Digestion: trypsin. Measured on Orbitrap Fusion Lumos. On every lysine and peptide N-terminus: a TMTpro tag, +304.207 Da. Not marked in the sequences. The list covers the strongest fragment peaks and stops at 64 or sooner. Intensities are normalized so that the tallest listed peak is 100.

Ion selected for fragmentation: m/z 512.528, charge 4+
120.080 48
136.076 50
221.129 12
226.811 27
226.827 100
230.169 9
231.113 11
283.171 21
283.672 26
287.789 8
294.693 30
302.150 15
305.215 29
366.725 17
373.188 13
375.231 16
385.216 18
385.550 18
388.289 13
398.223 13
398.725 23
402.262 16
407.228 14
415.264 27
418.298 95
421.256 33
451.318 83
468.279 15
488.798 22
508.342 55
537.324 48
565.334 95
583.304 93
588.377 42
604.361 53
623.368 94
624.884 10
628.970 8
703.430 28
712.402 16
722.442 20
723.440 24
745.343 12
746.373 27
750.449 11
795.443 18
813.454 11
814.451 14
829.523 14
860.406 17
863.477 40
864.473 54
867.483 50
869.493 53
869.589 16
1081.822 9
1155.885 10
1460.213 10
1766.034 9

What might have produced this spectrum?
YDYNNPFGALHK (confidence 0.99)

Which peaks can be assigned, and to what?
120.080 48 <imm. F>
136.076 50 <imm. Y>
221.129 12 <n/a>
226.811 27 <n/a>
226.827 100 <n/a>
230.169 9 <n/a>
231.113 11 <n/a>
283.171 21 <n/a>
283.672 26 <n/a>
287.789 8 <n/a>
294.693 30 <y2(2+)>
302.150 15 <int. PFG>
305.215 29 <tag ion>
366.725 17 <n/a>
373.188 13 <int. PFGA>
375.231 16 <n/a>
385.216 18 <n/a>
385.550 18 <n/a>
388.289 13 <n/a>
398.223 13 <n/a>
398.725 23 <n/a>
402.262 16 <n/a>
407.228 14 <n/a>
415.264 27 <y5(2+)>
418.298 95 <n/a>
421.256 33 <n/a>
451.318 83 <y1>
468.279 15 <b1>
488.798 22 <y6(2+)>
508.342 55 <n/a>
537.324 48 <y7(2+)>
565.334 95 <n/a>
583.304 93 <b2>
588.377 42 <y2>
604.361 53 <n/a>
623.368 94 <n/a>
624.884 10 <n/a>
628.970 8 <n/a>
703.430 28 <n/a>
712.402 16 <n/a>
722.442 20 <n/a>
723.440 24 <n/a>
745.343 12 <n/a>
746.373 27 <b3>
750.449 11 <n/a>
795.443 18 <n/a>
813.454 11 <n/a>
814.451 14 <n/a>
829.523 14 <y5>
860.406 17 <b4>
863.477 40 <n/a>
864.473 54 <n/a>
867.483 50 <n/a>
869.493 53 <n/a>
869.589 16 <n/a>
1081.822 9 <n/a>
1155.885 10 <n/a>
1460.213 10 <n/a>
1766.034 9 <n/a>

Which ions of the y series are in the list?
y1, y2, y5, y6 and y7.

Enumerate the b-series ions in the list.
b1, b2, b3 and b4.

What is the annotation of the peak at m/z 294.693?
That's y2(2+) at m/z 294.693, in other words the last 2 residues (HK), charge 2+.

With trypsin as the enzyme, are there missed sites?
No missed sites.